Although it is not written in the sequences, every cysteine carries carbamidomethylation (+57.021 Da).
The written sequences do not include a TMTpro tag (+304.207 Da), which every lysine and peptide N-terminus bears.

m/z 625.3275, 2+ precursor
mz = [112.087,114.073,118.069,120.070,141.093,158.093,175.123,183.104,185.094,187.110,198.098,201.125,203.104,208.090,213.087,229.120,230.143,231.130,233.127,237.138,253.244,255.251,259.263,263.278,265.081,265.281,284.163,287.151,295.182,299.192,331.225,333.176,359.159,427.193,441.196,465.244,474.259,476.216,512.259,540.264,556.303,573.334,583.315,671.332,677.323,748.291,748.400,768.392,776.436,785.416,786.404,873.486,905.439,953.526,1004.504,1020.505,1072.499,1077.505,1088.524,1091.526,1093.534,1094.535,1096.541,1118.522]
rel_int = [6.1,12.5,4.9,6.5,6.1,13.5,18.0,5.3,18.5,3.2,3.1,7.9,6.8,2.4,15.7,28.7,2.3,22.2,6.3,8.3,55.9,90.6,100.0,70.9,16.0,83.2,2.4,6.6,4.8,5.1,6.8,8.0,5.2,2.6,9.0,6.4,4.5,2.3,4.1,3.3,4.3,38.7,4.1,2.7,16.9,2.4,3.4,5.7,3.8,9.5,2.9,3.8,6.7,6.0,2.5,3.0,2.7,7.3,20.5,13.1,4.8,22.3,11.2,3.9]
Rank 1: CPDVEVAR (confidence 99%)
Molecular formula: C46[13C]7H89N13[15N]2O17S; Mass error: -4.2 ppm; Share of listed intensity explained: 16%; Bonds covered: 5 of 7; Precursor neutral mass: 1248.640 Da
Marked peaks:
* 474.259 = y4
* 573.334 = y5
* 785.416 = y7
* 465.244 = b1
* 677.323 = b3
* 905.439 = b5
* 1004.504 = b6
* 158.093 = y1-NH3
* 229.120 = y4-NH3²⁺
* 556.303 = y5-NH3
* 671.332 = y6-NH3
* 768.392 = y7-NH3
* 112.087 = immonium R-NH3

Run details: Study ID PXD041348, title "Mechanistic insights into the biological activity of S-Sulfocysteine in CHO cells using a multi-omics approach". Organism(s): Cricetulus griseus. Conditions of this sample: run type: fraction series; strain: CHO-K1 GS; material: cells; extract: tryptic peptides, high pH reversed-phase fraction; fraction: fraction 1. Digested with trypsin. Instrument: timsTOF Pro.